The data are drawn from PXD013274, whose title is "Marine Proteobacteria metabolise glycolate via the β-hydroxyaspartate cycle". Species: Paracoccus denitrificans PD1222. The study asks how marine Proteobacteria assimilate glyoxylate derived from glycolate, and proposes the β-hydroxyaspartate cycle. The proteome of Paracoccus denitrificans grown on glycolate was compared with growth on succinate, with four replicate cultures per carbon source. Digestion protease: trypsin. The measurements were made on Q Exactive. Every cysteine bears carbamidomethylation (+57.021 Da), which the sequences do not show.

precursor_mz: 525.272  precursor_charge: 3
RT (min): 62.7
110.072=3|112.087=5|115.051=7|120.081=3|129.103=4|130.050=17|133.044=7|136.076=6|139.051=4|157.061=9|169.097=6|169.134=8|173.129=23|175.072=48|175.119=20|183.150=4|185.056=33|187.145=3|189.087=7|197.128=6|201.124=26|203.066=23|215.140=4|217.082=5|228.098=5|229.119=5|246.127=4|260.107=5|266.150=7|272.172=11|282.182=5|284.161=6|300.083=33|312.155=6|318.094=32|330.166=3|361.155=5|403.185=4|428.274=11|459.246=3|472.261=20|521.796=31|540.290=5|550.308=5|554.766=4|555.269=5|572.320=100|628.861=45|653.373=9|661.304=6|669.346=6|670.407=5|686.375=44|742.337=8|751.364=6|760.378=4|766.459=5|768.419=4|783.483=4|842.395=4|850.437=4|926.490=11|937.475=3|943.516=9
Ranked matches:
1) DSDITVCILERPR	0.99
Mods: only the fixed ones; Chemical formula: C65H112N20O23S; Matched intensity: 77%; Protein match: Fructose-1,6-bisphosphatase (Pden_1876, A1B377); Protein positions: 162-174; Organism: Paracoccus denitrificans; Precursor neutral mass: 1572.794 Da; Order not fixed by the main ion series: D1-S2, L9-E10
Annotation: y9^2 (572.320), a2 (175.072), y10^2 (628.861), y11^2 (686.375), b3-18 (300.083), b2-18 (185.056), b3 (318.094), y8^2 (521.796), int(TV) (201.124), int(TV-28) (173.129), b2 (203.066), y7^2 (472.261), y1 (175.119), y3 (428.274), y7-17 (926.490), y2 (272.172), y5-17 (653.373), y7 (943.516), Imm-C(cam) (133.044), int(DIT-18) (312.155), int(IT-18) (197.128), int(VC) (260.107), y5 (670.407), y6-17 (766.459), y4-17 (540.290), Imm-R-17 (112.087), int(DI) (229.119), int(TVC) (361.155), int(IT) (215.140), y6 (783.483), int(DIT) (330.166), int(IT-28) (187.145)